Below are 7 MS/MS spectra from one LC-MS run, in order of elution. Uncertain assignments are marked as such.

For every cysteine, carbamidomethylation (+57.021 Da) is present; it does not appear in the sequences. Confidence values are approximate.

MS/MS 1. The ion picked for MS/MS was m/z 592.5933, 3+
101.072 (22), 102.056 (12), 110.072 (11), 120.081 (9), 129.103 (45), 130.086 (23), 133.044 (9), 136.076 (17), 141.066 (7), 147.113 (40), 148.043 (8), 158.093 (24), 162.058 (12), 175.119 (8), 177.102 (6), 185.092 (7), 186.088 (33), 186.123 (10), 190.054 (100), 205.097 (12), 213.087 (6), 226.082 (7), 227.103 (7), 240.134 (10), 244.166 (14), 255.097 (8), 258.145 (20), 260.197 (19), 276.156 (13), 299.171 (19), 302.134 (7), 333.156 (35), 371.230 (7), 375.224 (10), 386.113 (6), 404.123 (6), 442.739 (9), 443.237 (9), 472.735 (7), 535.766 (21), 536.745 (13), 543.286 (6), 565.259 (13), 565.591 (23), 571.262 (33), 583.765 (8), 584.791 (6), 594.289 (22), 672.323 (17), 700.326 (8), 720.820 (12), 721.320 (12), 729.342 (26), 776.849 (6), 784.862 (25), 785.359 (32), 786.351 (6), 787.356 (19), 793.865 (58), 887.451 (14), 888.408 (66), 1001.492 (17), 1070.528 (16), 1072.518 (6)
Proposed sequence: [Acetyl]-M[Oxidation]ENCLGESRHEVEK, very strong
Precursor mass error: -1.9 ppm
Peaks accounted for: 102.056: imm(E), 110.072: imm(H), 129.103: y1-H2O+, 130.086: y1-NH3+, 133.044: imm(C(cam)), 147.113: y1+, 162.058: a1+, 190.054: b1+, 255.097: b2-CH4SO+, 258.145: y2-H2O+, 276.156: y2+, 375.224: y3+, 386.113: ENC-H2O internal, 404.123: ENC internal, 442.739: y7++, 443.237: y7++ iso1, 535.766: y9++, 571.262: precursor-CH4SO+++, 672.323: y11++, 729.342: y12++, 784.862: y13-H2O++, 785.359: y13-NH3++, 793.865: y13++, 1070.528: y9+

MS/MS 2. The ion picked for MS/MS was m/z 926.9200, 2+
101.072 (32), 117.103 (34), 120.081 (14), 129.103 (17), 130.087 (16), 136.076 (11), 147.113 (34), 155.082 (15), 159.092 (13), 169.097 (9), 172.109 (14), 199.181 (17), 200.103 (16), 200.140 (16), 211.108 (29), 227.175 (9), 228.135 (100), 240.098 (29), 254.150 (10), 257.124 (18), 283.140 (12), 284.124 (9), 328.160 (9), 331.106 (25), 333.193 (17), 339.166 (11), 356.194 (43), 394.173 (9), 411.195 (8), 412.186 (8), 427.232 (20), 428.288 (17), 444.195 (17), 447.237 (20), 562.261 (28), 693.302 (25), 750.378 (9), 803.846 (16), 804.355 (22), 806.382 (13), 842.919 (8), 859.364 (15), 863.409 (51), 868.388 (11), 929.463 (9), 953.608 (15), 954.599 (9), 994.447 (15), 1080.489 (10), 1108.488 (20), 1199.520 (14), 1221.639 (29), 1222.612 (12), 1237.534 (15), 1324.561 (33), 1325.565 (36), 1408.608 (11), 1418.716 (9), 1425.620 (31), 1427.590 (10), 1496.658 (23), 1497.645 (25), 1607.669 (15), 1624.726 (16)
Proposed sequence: VQQATSENMGLMDNWK via the M+1 peak, strong
Peaks accounted for: 101.072: imm(Q), 129.103: y1-H2O+, 130.087: y1-NH3+, 147.113: y1+, 159.092: imm(W), 172.109: QA-CO internal, 200.103: QA internal, 200.140: a2+, 211.108: b2-NH3+, 228.135: b2+, 257.124: QQ internal, 328.160: QQA internal, 333.193: y2+, 339.166: b3-NH3+, 356.194: b3+, 427.232: b4+, 447.237: y3+, 562.261: y4+, 693.302: y5+, 803.846: y14-H2O++, 804.355: y14-NH3++, 806.382: y6+, 863.409: y7+, 868.388: y15-NH3++, 994.447: y8+, 1108.488: y9+, 1237.534: y10+, 1324.561: y11+, 1325.565: y11+ iso1, 1408.608: y12-NH3+, 1425.620: y12+, 1496.658: y13+, 1607.669: y14-NH3+, 1624.726: y14+

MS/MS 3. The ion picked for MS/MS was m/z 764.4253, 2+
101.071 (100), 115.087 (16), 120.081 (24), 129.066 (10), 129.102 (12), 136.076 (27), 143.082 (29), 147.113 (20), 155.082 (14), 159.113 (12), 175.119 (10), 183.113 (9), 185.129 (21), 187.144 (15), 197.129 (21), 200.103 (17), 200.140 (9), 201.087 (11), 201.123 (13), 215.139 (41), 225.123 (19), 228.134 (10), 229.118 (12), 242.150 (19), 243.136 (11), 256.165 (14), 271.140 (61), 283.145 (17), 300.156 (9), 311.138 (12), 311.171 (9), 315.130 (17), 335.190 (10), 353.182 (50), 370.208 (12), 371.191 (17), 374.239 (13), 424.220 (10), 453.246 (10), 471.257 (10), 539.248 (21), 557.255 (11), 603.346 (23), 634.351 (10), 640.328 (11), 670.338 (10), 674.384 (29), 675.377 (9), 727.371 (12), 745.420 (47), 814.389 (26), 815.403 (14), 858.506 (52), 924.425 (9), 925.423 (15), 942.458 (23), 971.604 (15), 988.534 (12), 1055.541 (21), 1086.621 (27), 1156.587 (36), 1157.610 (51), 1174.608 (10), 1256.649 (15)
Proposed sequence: Q[Deamidated]LQADILAATQNLK, strong or QLQ[Deamidated]ADILAATQNLK, very weak
Precursor mass error: +3.7 ppm
Peaks accounted for for the leading candidate: 101.071: imm(Q), 129.102: y1-H2O+, 147.113: y1+, 215.139: a2+, 225.123: b2-H2O+, 243.136: b2+, 256.165: LAA internal, 300.156: ADI internal, 315.130: QAD internal, 353.182: b3-H2O+, 371.191: b3+, 374.239: y3+, 424.220: b4-H2O+, 539.248: b5-H2O+, 557.255: b5+, 603.346: y5+, 634.351: y12-H2O++, 670.338: b6+, 674.384: y6+, 745.420: y7+, 858.506: y8+, 971.604: y9+, 1086.621: y10+

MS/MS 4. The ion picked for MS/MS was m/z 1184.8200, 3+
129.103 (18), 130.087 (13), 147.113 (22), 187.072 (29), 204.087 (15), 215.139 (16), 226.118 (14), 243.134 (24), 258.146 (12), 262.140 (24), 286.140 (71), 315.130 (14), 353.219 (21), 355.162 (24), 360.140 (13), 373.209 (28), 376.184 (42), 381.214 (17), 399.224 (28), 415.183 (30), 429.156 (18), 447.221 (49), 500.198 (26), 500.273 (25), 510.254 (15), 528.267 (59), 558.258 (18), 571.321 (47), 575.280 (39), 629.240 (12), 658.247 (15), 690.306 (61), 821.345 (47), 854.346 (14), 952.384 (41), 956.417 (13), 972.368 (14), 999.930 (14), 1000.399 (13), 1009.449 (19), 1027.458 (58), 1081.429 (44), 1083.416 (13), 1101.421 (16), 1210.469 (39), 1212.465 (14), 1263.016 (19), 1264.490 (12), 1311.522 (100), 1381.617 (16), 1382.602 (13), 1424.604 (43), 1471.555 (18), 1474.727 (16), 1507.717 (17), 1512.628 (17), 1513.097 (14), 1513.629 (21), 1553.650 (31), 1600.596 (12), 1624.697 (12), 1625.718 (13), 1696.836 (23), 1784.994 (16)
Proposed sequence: EGVIEPDTDAPQ[Deamidated]EMGDENAEITEEMMDQANDK, very weak or EGVIEPDTDAPQEMGDEN[Deamidated]AEITEEMMDQANDK, very weak or EGVIEPDTDAPQEMGDENAEITEEMMDQANDK via the M+1 peak, very weak
Peaks accounted for for the leading candidate: 129.103: y1-H2O+, 130.087: y1-NH3+, 147.113: y1+, 187.072: b2+, 215.139: IT internal, 243.134: IE internal, 258.146: a3+, 262.140: y2+, 286.140: b3+, 315.130: ENA internal, 360.140: TEE internal, 376.184: y3+, 381.214: b4-H2O+, 399.224: b4+, 447.221: y4+, 500.198: PDTDA internal, 500.273: a5+, 510.254: b5-H2O+, 528.267: b5+, 558.258: y5-NH3+, 575.280: y5+, 690.306: y6+, 821.345: y7+, 952.384: y8+, 956.417: b9+, 1009.449: b10-H2O+, 1027.458: b10+, 1081.429: y9+, 1210.469: y10+, 1311.522: y11+, 1382.602: b13+, 1424.604: y12+, 1513.097: y27++, 1513.629: b14+, 1553.650: y13+, 1624.697: y14+

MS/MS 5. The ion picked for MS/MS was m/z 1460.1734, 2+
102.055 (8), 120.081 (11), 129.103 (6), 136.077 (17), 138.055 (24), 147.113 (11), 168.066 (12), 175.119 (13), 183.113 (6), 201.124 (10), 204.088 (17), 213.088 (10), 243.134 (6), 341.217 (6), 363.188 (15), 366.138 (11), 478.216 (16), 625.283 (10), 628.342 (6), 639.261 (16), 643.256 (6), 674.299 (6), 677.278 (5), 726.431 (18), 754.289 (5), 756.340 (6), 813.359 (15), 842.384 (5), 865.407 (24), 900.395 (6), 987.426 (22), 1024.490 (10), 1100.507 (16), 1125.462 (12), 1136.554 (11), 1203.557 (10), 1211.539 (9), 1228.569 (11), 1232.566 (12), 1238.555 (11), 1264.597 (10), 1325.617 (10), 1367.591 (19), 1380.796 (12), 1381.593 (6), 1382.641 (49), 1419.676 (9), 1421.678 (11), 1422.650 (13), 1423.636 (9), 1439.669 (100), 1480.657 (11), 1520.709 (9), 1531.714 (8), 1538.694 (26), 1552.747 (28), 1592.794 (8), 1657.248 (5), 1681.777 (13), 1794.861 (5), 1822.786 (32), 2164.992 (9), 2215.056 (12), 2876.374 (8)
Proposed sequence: ISEN[Deamidated]SYSLDDLEIGPGQLSSSTFDSEK, very strong
Precursor mass error: +4.4 ppm
Peaks accounted for: 102.055: imm(E), 120.081: imm(F), 129.103: y1-H2O+, 136.077: imm(Y), 147.113: y1+, 183.113: b2-H2O+, 201.124: b2+, 243.134: LE internal, 363.188: y3+, 478.216: y4+, 625.283: y5+, 677.278: b6-H2O+, 813.359: y7+, 900.395: y8+, 987.426: y9+, 1100.507: y10+, 1125.462: b10+, 1211.539: y11-NH3+, 1228.569: y11+, 1238.555: b11+, 1367.591: b12+, 1382.641: y13+, 1422.650: y14-NH3+, 1439.669: y14+, 1480.657: b13+, 1552.747: y15+, 1681.777: y16+, 1794.861: y17+

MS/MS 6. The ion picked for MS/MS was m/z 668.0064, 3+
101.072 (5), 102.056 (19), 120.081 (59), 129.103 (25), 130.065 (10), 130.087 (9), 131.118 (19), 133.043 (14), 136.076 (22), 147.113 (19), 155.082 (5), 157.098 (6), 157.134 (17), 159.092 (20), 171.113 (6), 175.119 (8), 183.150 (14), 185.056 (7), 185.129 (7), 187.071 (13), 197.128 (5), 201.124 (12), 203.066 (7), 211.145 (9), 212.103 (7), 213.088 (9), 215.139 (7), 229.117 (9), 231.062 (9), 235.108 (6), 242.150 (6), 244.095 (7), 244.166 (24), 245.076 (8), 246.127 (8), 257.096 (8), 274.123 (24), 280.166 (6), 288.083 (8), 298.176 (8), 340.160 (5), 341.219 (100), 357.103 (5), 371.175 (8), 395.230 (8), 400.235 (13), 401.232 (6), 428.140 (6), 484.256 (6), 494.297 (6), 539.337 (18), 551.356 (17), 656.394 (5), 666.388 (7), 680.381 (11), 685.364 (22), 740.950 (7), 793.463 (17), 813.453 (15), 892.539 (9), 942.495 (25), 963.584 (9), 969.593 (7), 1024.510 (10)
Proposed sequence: LCPLSFGEGVEFDPLPPK, very strong
Precursor mass error: +2.8 ppm
Peaks accounted for: 102.056: imm(E), 120.081: imm(F), 129.103: y1-H2O+, 130.087: y1-NH3+, 133.043: imm(C(cam)), 147.113: y1+, 171.113: y3++, 244.095: GEG internal, 244.166: y2+, 246.127: a2+, 274.123: b2+, 280.166: PLS-H2O internal, 298.176: PLS internal, 341.219: y3+, 371.175: b3+, 484.256: b4+, 551.356: y5+, 666.388: y6+, 813.453: y7+, 942.495: y8+

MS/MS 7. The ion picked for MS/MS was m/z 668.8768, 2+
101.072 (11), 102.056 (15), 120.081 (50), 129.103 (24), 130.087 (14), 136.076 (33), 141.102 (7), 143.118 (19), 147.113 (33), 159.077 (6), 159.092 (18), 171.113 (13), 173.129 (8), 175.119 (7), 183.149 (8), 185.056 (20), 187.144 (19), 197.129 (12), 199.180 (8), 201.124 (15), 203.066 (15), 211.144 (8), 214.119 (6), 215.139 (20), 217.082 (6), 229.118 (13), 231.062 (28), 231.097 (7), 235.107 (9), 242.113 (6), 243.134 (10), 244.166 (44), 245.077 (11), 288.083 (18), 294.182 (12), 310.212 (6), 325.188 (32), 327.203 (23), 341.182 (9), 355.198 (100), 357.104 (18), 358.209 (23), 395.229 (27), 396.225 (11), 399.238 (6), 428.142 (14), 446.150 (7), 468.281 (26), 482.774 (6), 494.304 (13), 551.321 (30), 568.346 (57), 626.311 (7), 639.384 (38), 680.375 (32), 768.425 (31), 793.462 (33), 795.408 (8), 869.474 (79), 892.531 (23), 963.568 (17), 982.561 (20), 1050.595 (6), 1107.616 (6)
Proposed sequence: [Carbamyl]-PTLLTEAPLNPK, very strong
Precursor mass error: -0.6 ppm
Peaks accounted for: 102.056: imm(E), 129.103: y1-H2O+, 130.087: y1-NH3+, 147.113: y1+, 183.149: PL-CO internal, 187.144: TL-CO internal, 197.129: TL-H2O internal, 211.144: PL internal, 214.119: a2+, 215.139: TL internal, 231.097: TE internal, 242.113: b2+, 244.166: y2+, 325.188: PLN internal, 327.203: a3+, 341.182: y3-NH3+, 355.198: b3+, 358.209: y3+, 396.225: APLN internal, 468.281: b4+, 482.774: y9-H2O++, 551.321: b5-H2O+, 568.346: y5+, 639.384: y6+, 768.425: y7+, 869.474: y8+, 982.561: y9+

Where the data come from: The sample was prepared from Homo sapiens. HLA class I complexes immunoaffinity purified from cells, peptides eluted; some samples SILAC labelled or SCX fractionated; LC-MS/MS on Q Exactive. Sample details: material: cells; extract: HLA class I bound peptides (immunoprecipitation); fraction: SCX fraction 1. The data were collected using HCD fragmentation.